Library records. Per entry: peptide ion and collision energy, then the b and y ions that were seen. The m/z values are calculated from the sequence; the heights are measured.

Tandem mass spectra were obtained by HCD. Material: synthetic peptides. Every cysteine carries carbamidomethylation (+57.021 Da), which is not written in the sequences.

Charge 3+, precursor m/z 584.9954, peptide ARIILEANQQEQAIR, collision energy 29
175.12	43	y1
228.15	5	b2
284.20	4	b5++
288.20	20	y2
341.23	8	b3
348.72	8	b6++
359.24	40	y3
372.70	2	y6++
384.24	10	b7++
436.73	4	y7++
441.26	10	b8++
454.31	53	b4
487.30	55	y4
493.75	3	y8++
505.29	20	b9++
567.40	59	b5
569.32	7	b10++
616.34	100	y5
633.84	4	b11++
696.44	93	b6
697.87	2	b12++
733.39	4	b13++
744.40	79	y6
767.48	63	b7
872.46	21	y7
881.52	43	b8
986.50	9	y8
1009.58	12	b9
1057.54	4	y9
1137.64	3	b10
1266.68	2	b11

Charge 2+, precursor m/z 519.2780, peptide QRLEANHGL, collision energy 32
132.10	2	y1
189.12	6	y2
285.17	4	b2
326.18	17	y3
356.69	2	b6++
425.22	29	b7++
440.23	4	y4
453.73	41	b8++
511.26	28	y5
527.29	9	b4
598.33	11	b5
640.30	2	y6
712.37	100	b6
753.39	3	y7
849.43	4	b7

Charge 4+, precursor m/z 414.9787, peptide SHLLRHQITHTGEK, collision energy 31
147.11	28	y1
167.09	12	y3++
217.62	3	y4++
225.10	100	b2
276.16	5	y2
286.15	7	y5++
291.50	1	b7+++
304.19	4	b5++
329.19	1	b8+++
333.18	24	y3
336.67	4	y6++
338.18	17	b3
362.88	2	b9+++
372.72	7	b6++
402.88	4	y10+++
408.56	7	b10+++
434.22	49	y4
436.75	33	b7++
440.58	14	y11+++
442.25	5	b11+++
451.27	2	b4
461.25	6	b12+++
478.27	44	y12+++
493.29	15	b8++
504.27	12	b13+++
523.96	7	y13+++
525.77	3	y9++
543.81	11	b9++
571.28	14	y5
603.82	7	y10++
607.37	3	b5
612.34	5	b10++
660.36	9	y11++
672.33	17	y6
691.38	1	b12++
716.90	2	y12++
744.43	6	b6
785.42	4	y7
872.48	3	b7
1086.62	2	b9

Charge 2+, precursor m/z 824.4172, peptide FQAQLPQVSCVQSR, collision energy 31
175.12	1	y1
262.15	1	y2
276.13	23	b2
347.17	10	b3
390.21	2	y3
475.23	7	b4
530.76	7	y9++
587.31	1	y10++
588.31	6	b5
649.31	3	y5
736.34	11	y6
835.41	5	y7
963.47	3	y8
1060.52	100	y9
1173.60	13	y10
1301.66	6	y11
1372.70	10	y12

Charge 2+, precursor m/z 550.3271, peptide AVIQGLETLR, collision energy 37
171.11	36	b2
175.12	17	y1
284.20	6	b3
288.20	6	y2
389.25	17	y3
408.73	1	y7++
469.28	1	b5
518.29	14	y4
631.38	10	y5
688.40	100	y6
816.46	60	y7
929.54	38	y8

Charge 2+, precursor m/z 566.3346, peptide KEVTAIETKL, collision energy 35
132.10	13	y1
258.14	40	b2
260.20	100	y2
357.21	47	b3
361.24	87	y3
458.26	20	b4
490.29	47	y4
529.30	67	b5
603.37	33	y5
642.38	73	b6
674.41	33	y6
771.42	67	b7
775.46	67	y7
872.47	53	b8
874.52	73	y8
1003.57	53	y9